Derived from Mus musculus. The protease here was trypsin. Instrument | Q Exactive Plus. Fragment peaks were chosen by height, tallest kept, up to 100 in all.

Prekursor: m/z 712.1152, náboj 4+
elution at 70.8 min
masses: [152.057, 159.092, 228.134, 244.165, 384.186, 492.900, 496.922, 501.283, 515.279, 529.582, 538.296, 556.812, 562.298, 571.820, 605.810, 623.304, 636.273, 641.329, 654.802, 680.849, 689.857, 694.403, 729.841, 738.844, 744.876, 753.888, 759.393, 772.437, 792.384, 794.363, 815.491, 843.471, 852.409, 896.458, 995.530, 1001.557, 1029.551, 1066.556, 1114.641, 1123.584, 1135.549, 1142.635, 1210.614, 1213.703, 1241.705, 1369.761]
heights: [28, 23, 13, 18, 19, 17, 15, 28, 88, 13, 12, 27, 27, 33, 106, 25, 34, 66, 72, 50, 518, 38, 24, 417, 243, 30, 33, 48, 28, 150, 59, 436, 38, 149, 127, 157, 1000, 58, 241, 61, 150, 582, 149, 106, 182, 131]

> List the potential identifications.
1. LIRPEYAWIVQPASGAVSDRPGAS(ph)PK [firm, 99%]

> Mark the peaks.
m/z 159.092: immonium W
m/z 228.134: int VQ
m/z 244.165: y2+
m/z 384.186: int QPAS
m/z 492.900: y15+++
m/z 515.279: b8++
m/z 538.296: y6-H3PO4+
m/z 562.298: y12-H3PO4++
m/z 571.820: b9++
m/z 605.810: y13-H3PO4++
m/z 636.273: y6+
m/z 641.329: y14-H3PO4++
m/z 654.802: y13++
m/z 689.857: y15-H3PO4++
m/z 694.403: y7-H3PO4+
m/z 729.841: y15-H2O++
m/z 738.844: y15++
m/z 753.888: y16-H3PO4++
m/z 772.437: b6+
m/z 794.363: y16-NH3++
m/z 843.471: b7+
m/z 852.409: y17++
m/z 896.458: y9-H3PO4+
m/z 995.530: y10-H3PO4+
m/z 1001.557: a8+
m/z 1029.551: b8+
m/z 1066.556: y11-H3PO4+
m/z 1114.641: a9+
m/z 1123.584: y12-H3PO4+
m/z 1142.635: b9+
m/z 1210.614: y13-H3PO4+
m/z 1213.703: a10+
m/z 1241.705: b10+
m/z 1369.761: b11+